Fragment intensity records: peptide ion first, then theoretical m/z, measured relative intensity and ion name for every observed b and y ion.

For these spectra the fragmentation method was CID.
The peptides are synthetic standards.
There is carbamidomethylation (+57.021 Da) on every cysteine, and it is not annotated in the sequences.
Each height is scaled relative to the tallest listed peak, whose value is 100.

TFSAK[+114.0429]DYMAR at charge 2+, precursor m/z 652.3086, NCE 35
[
#1 528.251	100 (y(8) 2+)
#2 1055.494	43 (y(8))
#3 540.260	28 (y(4))
#4 897.425	19 (y(6))
#5 449.216	17 (y(6) 2+)
#6 377.197	14 (y(3))
#7 968.462	14 (y(7))
#8 601.785	13 (y(9) 2+)
#9 484.735	10 (y(7) 2+)
#10 764.357	10 (b(6))
#11 249.123	9 (b(2))
#12 565.253	8 (b(9) 2+)
#13 246.156	7 (y(2))
#14 927.421	7 (b(7))
#15 1129.498	7 (b(9))
#16 655.287	5 (y(5))
#17 1058.461	5 (b(8))
#18 328.147	4 (y(5) 2+)
#19 336.155	4 (b(3))
#20 529.734	3 (b(8) 2+)
#21 382.682	1 (b(6) 2+)
#22 407.193	1 (b(4))
]

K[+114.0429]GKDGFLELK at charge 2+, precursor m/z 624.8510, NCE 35
[
#1 989.505	100 (b(8))
#2 260.197	80 (y(2))
#3 1102.589	57 (b(9))
#4 551.798	47 (b(9) 2+)
#5 706.413	46 (y(6))
#6 860.462	42 (b(7))
#7 821.440	35 (y(7))
#8 949.535	33 (y(8))
#9 747.378	28 (b(6))
#10 495.256	21 (b(8) 2+)
#11 502.324	21 (y(4))
#12 1006.557	21 (y(9))
#13 543.289	20 (b(4))
#14 300.167	17 (b(2))
#15 389.239	14 (y(3))
#16 428.262	12 (b(3))
#17 430.735	10 (b(7) 2+)
#18 411.224	7 (y(7) 2+)
#19 374.193	5 (b(6) 2+)
#20 600.310	3 (b(5))
#21 353.710	2 (y(6) 2+)
#22 475.271	2 (y(8) 2+)
#23 503.782	2 (y(9) 2+)
]

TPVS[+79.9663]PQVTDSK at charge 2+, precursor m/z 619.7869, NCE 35
[
#1 562.227	100 (b(5))
#2 569.263	76 (y(10) 2+)
#3 774.399	75 (y(7))
#4 450.219	58 (y(4))
#5 234.145	55 (y(2))
#6 1005.429	45 (b(9))
#7 941.398	24 (y(8))
#8 520.737	20 (y(9) 2+)
#9 549.288	20 (y(5))
#10 349.172	15 (y(3))
#11 1040.466	14 (y(9))
#12 298.176	11 (b(3))
#13 789.354	11 (b(7))
#14 465.174	9 (b(4))
#15 690.286	8 (b(6))
#16 199.108	7 (b(2))
#17 890.402	5 (b(8))
#18 677.346	4 (y(6))
#19 1092.461	2 (b(10))
#20 387.703	1 (y(7) 2+)
#21 471.202	1 (y(8) 2+)
#22 1137.519	1 (y(10))
]

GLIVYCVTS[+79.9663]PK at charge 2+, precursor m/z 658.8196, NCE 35
[
#1 934.374	100 (y(7))
#2 411.164	78 (y(3))
#3 906.475	61 (b(8))
#4 573.767	57 (y(9) 2+)
#5 1033.442	52 (y(8))
#6 771.311	45 (y(6))
#7 284.197	32 (b(3))
#8 383.265	26 (b(4))
#9 546.329	25 (b(5))
#10 630.309	18 (y(10) 2+)
#11 512.212	17 (y(4))
#12 611.280	11 (y(5))
#13 244.166	9 (y(2))
#14 805.428	9 (b(7))
#15 517.225	8 (y(8) 2+)
#16 1146.526	6 (y(9))
#17 467.691	5 (y(7) 2+)
#18 706.359	5 (b(6))
#19 1073.474	2 (b(9))
#20 1170.526	2 (b(10))
]

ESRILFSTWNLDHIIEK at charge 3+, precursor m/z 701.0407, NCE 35
[
#1 978.005	100 (b(16) 2+)
#2 913.483	92 (b(15) 2+)
#3 856.941	75 (b(14) 2+)
#4 754.409	68 (y(6))
#5 981.536	67 (y(8))
#6 934.499	64 (b(8))
#7 800.399	53 (b(13) 2+)
#8 867.493	49 (y(7))
#9 584.311	37 (y(9) 2+)
#10 639.382	37 (y(5))
#11 599.351	26 (b(5))
#12 746.420	26 (b(6))
#13 674.356	22 (b(11) 2+)
#14 389.239	21 (y(3))
#15 491.272	21 (y(8) 2+)
#16 833.452	21 (b(7))
#17 502.324	19 (y(4))
#18 678.351	19 (y(11) 2+)
#19 1120.579	18 (b(9))
#20 634.835	15 (y(10) 2+)
#21 1167.616	15 (y(9))
#22 617.814	14 (b(10) 2+)
#23 434.250	12 (y(7) 2+)
#24 751.886	12 (y(12) 2+)
#25 1234.621	12 (b(10))
#26 276.155	11 (y(2))
#27 320.195	10 (y(5) 2+)
#28 808.428	10 (y(13) 2+)
#29 373.183	8 (b(3))
#30 1462.733	8 (b(12))
#31 486.267	7 (b(4))
#32 864.970	7 (y(14) 2+)
#33 377.708	4 (y(6) 2+)
#34 560.793	4 (b(9) 2+)
#35 731.870	4 (b(12) 2+)
#36 243.637	3 (b(4) 2+)
#37 943.020	3 (y(15) 2+)
#38 1268.663	3 (y(10))
#39 1347.706	3 (b(11))
#40 467.753	1 (b(8) 2+)
]

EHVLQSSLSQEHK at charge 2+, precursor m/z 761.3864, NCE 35
[
#1 915.453	100 (y(8))
#2 1156.596	77 (y(10))
#3 628.305	64 (y(5))
#4 688.334	41 (b(12) 2+)
#5 1043.512	41 (y(9))
#6 347.680	36 (b(6) 2+)
#7 366.177	36 (b(3))
#8 1255.664	36 (y(11))
#9 267.109	27 (b(2))
#10 479.261	27 (b(4))
#11 607.320	27 (b(5))
#12 284.172	23 (y(2))
#13 741.389	23 (y(6))
#14 828.421	23 (y(7))
#15 696.865	18 (y(12) 2+)
#16 1238.601	18 (b(11))
#17 694.352	14 (b(6))
#18 1375.660	14 (b(12))
#19 541.273	9 (y(4))
#20 894.468	9 (b(8))
#21 981.500	9 (b(9))
#22 1109.559	9 (b(10))
]

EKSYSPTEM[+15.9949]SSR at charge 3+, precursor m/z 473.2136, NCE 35
[
#1 461.711	100 (b(8) 2+)
#2 412.184	6 (y(7) 2+)
#3 455.700	5 (y(8) 2+)
#4 496.218	4 (y(4))
#5 349.183	2 (y(3))
#6 595.272	2 (b(5))
#7 625.261	2 (y(5))
#8 535.229	1 (b(9) 2+)
]

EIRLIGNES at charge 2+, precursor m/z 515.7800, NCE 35
[
#1 463.259	100 (b(8) 2+)
#2 406.157	57 (y(4))
#3 625.403	39 (b(5))
#4 796.468	12 (b(7))
#5 399.235	11 (b(3))
#6 632.325	10 (y(6))
#7 788.426	9 (y(7))
#8 925.510	9 (b(8))
#9 235.092	7 (y(2))
#10 682.425	5 (b(6))
#11 341.716	3 (b(6) 2+)
#12 349.135	3 (y(3))
#13 451.259	3 (y(8) 2+)
#14 243.134	2 (b(2))
#15 256.663	2 (b(4) 2+)
#16 313.205	2 (b(5) 2+)
#17 398.737	2 (b(7) 2+)
#18 394.717	1 (y(7) 2+)
]